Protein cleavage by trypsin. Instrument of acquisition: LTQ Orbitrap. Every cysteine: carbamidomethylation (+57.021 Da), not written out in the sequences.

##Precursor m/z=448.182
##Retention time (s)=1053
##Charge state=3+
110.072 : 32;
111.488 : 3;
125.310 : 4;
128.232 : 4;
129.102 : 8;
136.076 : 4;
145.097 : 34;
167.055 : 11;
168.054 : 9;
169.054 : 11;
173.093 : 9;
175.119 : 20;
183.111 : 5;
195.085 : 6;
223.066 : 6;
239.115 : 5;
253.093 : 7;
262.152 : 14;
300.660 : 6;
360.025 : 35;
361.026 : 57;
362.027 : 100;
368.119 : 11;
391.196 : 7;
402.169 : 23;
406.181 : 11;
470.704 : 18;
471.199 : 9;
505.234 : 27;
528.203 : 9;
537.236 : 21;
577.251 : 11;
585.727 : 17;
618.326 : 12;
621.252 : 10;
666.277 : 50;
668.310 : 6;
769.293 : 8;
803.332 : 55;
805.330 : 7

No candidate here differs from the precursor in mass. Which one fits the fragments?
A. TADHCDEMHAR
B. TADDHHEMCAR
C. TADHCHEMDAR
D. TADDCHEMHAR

Answer: B

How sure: almost certain, 99%
Ions assigned:
175.119,y1
406.181,y3
537.236,y4
666.277,y5
803.332,y6
402.169,y6^2+
470.704,y7^2+
528.203,y8^2+
585.727,y9^2+
621.252,y10^2+
173.093,b2
195.085,y3-NH3^2+
145.097,a2
253.093,DH internal
368.119,DDH internal
110.072,imm. H